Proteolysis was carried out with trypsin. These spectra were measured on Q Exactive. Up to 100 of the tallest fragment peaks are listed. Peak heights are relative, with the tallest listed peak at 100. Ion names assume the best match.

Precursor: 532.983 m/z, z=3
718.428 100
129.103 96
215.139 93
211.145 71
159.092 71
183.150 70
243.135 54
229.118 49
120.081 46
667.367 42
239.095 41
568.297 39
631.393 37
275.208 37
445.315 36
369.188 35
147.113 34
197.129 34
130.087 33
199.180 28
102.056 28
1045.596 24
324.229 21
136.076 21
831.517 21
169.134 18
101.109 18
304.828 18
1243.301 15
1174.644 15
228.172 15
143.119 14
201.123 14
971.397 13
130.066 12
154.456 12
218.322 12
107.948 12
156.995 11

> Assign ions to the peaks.
y1 (147.11) | y2 (275.21) | y4 (445.32) | y5 (631.39) | y6 (718.43) | y7 (831.52) | y9 (1045.60) | y10 (1174.64) | b2 (197.13) | b6 (667.37) | y1-H2O (129.10) | y1-NH3 (130.09) | a2 (169.13) | internal PLL (324.23) | internal PLLED (568.30) | E immonium (102.06) | W immonium (159.09)

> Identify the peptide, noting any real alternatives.
VPLLEDVLSWAVKK (0.99)

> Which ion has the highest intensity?
The peak at m/z 718.428 is y6: the last 6 residues (SWAVKK), charge 1+.